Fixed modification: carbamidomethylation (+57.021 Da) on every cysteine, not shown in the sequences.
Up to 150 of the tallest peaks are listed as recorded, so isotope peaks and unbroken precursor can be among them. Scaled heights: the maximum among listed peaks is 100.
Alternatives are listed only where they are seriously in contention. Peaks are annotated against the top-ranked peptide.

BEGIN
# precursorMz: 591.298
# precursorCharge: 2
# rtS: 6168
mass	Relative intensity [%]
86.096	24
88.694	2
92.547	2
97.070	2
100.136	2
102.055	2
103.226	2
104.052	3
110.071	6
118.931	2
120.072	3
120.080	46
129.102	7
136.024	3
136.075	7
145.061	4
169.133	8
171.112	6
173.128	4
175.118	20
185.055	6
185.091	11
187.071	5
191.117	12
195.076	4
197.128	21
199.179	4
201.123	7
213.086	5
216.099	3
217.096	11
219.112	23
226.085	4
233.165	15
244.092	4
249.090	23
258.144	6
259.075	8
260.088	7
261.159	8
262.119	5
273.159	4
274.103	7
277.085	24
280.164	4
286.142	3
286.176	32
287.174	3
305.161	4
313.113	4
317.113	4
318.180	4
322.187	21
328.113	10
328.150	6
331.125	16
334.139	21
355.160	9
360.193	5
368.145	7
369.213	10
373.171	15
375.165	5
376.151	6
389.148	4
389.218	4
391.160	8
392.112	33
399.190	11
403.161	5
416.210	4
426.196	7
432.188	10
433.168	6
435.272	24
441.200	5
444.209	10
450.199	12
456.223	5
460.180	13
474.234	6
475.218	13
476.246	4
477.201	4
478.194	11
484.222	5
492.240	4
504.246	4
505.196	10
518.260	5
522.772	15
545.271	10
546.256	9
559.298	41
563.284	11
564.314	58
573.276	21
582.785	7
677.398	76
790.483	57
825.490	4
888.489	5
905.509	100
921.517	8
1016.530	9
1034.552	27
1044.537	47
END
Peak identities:
ion	m/z
imm. L/I	86.096
imm. E	102.055
imm. M	104.052
imm. F	120.080
y1	175.118
b2-CH4SO	213.086
internal LF-CO	233.165
a2	249.090
b2-H2O	259.075
internal LF	261.159
b2	277.085
y2-NH3	305.161
y2	322.187
b3-CH4SO	328.113
b3	392.112
y3	435.272
b4-CH4SO	441.200
a4	477.201
b4	505.196
precursor-CH4SO(2+)	559.298
y4	564.314
precursor-NH3(2+)	582.785
y5	677.398
y6	790.483
y7-NH3	888.489
y7	905.509
y8	1034.552
Peptide: M[+15.9949]EDLLELFR [very strong]
Mods: oxidation on M1
Molecular formula: C52H84N12O17S
Bonds covered: 8 of 8
Neutral mass: 1180.581 Da

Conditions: Sample organism: Toxoplasma gondii ME49. The sample: strain: ME49; extract: in-gel tryptic digest. Proteolytic enzyme: trypsin. Mass spectrometer: Orbitrap Eclipse.